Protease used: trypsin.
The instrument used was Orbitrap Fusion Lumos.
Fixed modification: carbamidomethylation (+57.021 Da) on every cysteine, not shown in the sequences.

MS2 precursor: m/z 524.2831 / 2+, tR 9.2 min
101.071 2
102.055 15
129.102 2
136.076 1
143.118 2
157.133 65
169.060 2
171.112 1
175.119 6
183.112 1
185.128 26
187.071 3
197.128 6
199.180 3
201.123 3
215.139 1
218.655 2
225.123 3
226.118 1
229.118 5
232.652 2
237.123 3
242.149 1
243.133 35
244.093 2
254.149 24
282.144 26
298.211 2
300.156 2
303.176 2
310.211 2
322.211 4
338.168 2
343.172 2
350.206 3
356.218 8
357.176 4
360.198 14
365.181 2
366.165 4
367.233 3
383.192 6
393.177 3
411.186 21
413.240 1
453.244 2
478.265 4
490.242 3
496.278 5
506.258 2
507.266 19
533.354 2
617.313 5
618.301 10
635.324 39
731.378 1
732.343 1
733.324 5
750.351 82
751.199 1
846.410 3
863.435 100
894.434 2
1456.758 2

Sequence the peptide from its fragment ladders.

Precursor m/z 524.2831, charge 2+, neutral mass 1046.552 Da.

y ions read from the C-terminal end; the starting point is water plus a proton (19.018):
y1 175.119: +156.101 = R
y2 303.176: +128.057 = Q
y3 360.198: +57.022 = G
y4 507.266: +147.068 = F
y5 635.324: +128.058 = Q
y6 750.351: +115.027 = D
y7 863.435: +113.084 = L/I
MH+ - last y ion: 184.12 = a gap (could be A + L/I, in either order)

b ladder (N-terminus first), start = proton (1.007):
b2 185.128: +184.121 = a gap (could be A + L/I, in either order)
b3 298.211: +113.083 = L/I
b4 413.240: +115.029 = D

That gives {184.121}LDQFGQR; these steps do not settle the rest. L stands for leucine or isoleucine, which have the same mass.

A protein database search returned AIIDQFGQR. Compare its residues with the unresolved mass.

AI weighs 184.121, for the gap of 184.121.
Whole peptide: calculated 1046.551 Da, measured 1046.552.

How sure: 99%
Fragment annotation: y1 (175.119), y2 (303.176), y3 (360.198), y4 (507.266), y5 (635.324), y6 (750.351), y7 (863.435), b2 (185.128), b3 (298.211), b4 (413.240), y3-NH3 (343.172), y4-NH3 (490.242), y5-NH3 (618.301), y6-H2O (732.343), y6-NH3 (733.324), y7-NH3 (846.410), a2 (157.133), int. ID-CO (201.123), int. ID (229.118), int. DQ (244.093), int. IDQ (357.176), Q immonium (101.071)